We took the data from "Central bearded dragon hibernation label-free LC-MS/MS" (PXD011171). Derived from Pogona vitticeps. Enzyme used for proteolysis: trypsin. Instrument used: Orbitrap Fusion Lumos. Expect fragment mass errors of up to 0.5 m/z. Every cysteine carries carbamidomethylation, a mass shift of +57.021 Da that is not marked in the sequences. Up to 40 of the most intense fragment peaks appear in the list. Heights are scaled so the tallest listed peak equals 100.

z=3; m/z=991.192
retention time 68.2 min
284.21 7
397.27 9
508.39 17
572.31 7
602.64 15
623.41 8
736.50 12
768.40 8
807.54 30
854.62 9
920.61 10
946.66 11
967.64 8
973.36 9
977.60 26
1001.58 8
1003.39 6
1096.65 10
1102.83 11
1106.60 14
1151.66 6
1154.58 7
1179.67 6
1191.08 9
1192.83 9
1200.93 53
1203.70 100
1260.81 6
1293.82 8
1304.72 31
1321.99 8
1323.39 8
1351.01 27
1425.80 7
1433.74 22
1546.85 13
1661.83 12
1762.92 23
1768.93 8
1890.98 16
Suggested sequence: ASLGGGEPVSIIKTDLETPEGIALDYLGR (99%)
PTMs: none; Monoisotopic mass: 2970.5550 Da; Bond coverage: 20 of 28; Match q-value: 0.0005; From protein: Nidogen-1 (NID1, A0A6J0T6Z0); Location: 996-1024; Taxon: Pogona vitticeps; Measured neutral mass: 2970.554 Da
Ion assignments:
284.21 7 <?>
397.27 9 <?>
508.39 17 <y_4>
572.31 7 <b_7>
602.64 15 <y_11^2>
623.41 8 <y_5>
736.50 12 <y_6>
768.40 8 <b_9>
807.54 30 <y_7>
854.62 9 <?>
920.61 10 <y_8>
946.66 11 <?>
967.64 8 <y_28^3>
973.36 9 <?>
977.60 26 <y_9>
1001.58 8 <?>
1003.39 6 <?>
1096.65 10 <?>
1102.83 11 <y_20^2>
1106.60 14 <y_10>
1151.66 6 <?>
1154.58 7 <?>
1179.67 6 <?>
1191.08 9 <?>
1192.83 9 <?>
1200.93 53 <y_22^2>
1203.70 100 <y_11>
1260.81 6 <?>
1293.82 8 <y_24^2>
1304.72 31 <y_12>
1321.99 8 <y_25^2>
1323.39 8 <?>
1351.01 27 <y_26^2>
1425.80 7 <b_15>
1433.74 22 <y_13>
1546.85 13 <y_14>
1661.83 12 <y_15>
1762.92 23 <y_16>
1768.93 8 <b_18>
1890.98 16 <y_17>